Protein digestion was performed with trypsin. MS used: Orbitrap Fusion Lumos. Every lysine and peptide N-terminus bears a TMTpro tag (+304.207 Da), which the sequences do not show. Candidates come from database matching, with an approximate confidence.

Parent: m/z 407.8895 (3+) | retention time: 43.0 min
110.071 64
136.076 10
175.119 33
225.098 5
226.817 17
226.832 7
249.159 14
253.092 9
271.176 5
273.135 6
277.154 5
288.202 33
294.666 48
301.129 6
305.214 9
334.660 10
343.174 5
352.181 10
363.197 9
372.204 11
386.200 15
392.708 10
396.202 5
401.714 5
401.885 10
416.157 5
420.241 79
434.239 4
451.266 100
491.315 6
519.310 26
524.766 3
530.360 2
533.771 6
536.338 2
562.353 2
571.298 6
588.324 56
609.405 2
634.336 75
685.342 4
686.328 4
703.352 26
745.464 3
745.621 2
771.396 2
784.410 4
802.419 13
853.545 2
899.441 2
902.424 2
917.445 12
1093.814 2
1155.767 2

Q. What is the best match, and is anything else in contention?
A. DVDHYIR
Probability correct: 99%
Alternatives: -

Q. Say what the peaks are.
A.
y3	451.266
b1	420.241
b3	634.336
Imm-H	110.071
y4	588.324
y4 2+	294.666
y2	288.202
y1	175.119
b2	519.310
y5	703.352
b4 2+	386.200
YI-CO internal	249.159
y6	802.419
y6-H2O 2+	392.708
prec-H2O 3+	401.885
Imm-Y	136.076
y5 2+	352.181
DH internal	253.092
tag ion	305.214
a2	491.315
HY-CO internal	273.135
y4-NH3	571.298
HY internal	301.129
DHY internal	416.157
y2-NH3	271.176
y5-H2O 2+	343.174
YI internal	277.154
y6 2+	401.714
DH-CO internal	225.098
y3-NH3	434.239
y6-H2O	784.410
y5-H2O	685.342
y5-NH3	686.328
b4	771.396

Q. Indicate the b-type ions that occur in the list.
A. b1, b2, b3 and b4.

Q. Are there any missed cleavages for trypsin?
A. No site was missed.

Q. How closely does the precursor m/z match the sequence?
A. Calculation gives m/z 407.8898, hence an error of -0.6 ppm.

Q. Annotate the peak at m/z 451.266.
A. m/z 451.266 is due to y3, that is, the last 3 residues (YIR), charge 1+.